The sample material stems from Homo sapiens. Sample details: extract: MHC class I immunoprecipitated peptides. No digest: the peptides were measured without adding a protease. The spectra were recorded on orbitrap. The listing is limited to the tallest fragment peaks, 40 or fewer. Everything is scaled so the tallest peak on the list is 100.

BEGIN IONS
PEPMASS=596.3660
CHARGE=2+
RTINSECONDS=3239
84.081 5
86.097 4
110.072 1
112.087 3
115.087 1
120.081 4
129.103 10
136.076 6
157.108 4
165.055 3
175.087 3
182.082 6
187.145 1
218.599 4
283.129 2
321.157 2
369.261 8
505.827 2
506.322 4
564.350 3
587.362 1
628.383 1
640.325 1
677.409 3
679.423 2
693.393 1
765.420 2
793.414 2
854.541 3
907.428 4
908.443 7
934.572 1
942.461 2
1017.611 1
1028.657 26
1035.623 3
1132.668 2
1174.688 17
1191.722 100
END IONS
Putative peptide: RTLKEILRY - 90%
Mods: none; Molecular formula: C54H94N16O14; Explained intensity: 56%; Backbone bonds with an ion: 6 of 8; Neutral mass: 1190.717 Da; Residues the ladder does not order: L3-K4
Peak assignments:
84.08: immonium K-NH3
86.10: immonium L/I
112.09: immonium R-NH3
136.08: immonium Y
182.08: y1
321.16: y2-NH3
505.83: b8++
564.35: y4
587.36: p-H2O++
628.38: b5
693.39: y5
854.54: b7
934.57: y7
1017.61: y8-H2O
1035.62: y8
1191.72: p